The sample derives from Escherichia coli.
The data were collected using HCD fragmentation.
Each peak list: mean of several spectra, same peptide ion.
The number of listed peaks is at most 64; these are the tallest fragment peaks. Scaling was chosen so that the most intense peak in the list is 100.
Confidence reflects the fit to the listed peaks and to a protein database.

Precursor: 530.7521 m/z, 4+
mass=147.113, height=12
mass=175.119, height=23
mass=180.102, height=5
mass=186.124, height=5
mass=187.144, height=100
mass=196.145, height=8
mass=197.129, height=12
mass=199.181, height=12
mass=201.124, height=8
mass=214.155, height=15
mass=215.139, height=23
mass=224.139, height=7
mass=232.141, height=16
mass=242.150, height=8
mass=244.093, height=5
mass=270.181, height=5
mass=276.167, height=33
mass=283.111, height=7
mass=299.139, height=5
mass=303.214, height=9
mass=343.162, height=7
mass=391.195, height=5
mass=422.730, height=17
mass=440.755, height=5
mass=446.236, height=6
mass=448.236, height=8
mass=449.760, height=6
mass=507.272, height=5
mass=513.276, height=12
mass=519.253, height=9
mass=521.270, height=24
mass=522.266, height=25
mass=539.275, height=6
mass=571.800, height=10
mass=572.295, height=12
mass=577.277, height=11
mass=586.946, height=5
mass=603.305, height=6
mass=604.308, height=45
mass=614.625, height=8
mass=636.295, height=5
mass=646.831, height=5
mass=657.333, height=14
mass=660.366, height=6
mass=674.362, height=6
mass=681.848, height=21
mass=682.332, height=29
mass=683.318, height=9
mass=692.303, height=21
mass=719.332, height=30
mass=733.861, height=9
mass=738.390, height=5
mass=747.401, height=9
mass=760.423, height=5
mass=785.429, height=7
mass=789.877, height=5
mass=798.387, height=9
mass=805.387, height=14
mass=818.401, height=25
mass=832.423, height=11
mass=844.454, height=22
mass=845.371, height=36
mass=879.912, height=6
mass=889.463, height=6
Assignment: TLM[+15.9949]YEFNHSHPSEVEKR
How sure: 0.99
Matched intensity: 30%; Species: Escherichia coli; Residues the ladder does not order: T1-L2, F6-N7, H8-H10, E13-E15
Fragment assignments: 187.144 = a2+, 215.139 = b2+, 175.119 = y1+, 844.454 = y7+, 422.730 = y7++, 197.129 = b2-H2O+, 798.387 = y13++, 733.861 = y12++, 303.214 = y2+, 747.401 = y6+, 660.366 = y5+, 879.912 = y14++, 603.305 = y10++, 586.946 = y14+++